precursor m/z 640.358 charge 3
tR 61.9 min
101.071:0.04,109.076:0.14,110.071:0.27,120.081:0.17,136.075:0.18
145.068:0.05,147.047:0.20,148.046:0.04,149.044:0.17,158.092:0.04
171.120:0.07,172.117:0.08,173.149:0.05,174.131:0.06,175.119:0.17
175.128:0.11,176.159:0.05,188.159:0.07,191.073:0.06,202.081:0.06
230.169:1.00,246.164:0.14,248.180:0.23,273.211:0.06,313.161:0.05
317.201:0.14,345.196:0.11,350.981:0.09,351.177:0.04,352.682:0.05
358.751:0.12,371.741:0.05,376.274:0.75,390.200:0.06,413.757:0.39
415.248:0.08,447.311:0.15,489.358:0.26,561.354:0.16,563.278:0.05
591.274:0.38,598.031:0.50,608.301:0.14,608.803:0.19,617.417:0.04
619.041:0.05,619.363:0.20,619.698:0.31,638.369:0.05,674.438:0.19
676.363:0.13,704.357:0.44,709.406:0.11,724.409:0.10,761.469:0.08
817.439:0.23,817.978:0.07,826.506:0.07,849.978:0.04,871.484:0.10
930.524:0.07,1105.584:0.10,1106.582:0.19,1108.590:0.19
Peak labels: y1 +K[TMT6plex] 376.274, y2 +I 489.358, y3 +Q 617.417, y4 +G 674.438, y5 +S 761.469, b1 +[TMT6plex]-C[Carbamidomethyl] 390.200, b3 +SN 591.274, b4 +I 704.357, b5 +L 817.439, b6 +L 930.524, a3 563.278, a4 676.363, imm Q 101.071, tag ion 230.169
Candidate peptides:
1) [TMT6plex]-C[Carbamidomethyl]SNILLNNSGQIK[TMT6plex] | good, 90%
Theoretical neutral mass: 1918.0712 Da | Cleavages seen: 10 of 12 | Protein match: Cyclin-dependent kinase 12 (Cdk12, Q14AX6) | Residues: 858-870 | Observed mass: 1918.052 Da

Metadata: The sample material stems from Mus musculus. Experimental condition: material: CD4+ T cell blasts; extract: streptavidin affinity purification; mixed: p110δ-AviTag vs control pull-down, unstimulated vs TCR-stimulated. The enzyme used for digestion was trypsin. Run on Q Exactive Plus, fragmented with HCD.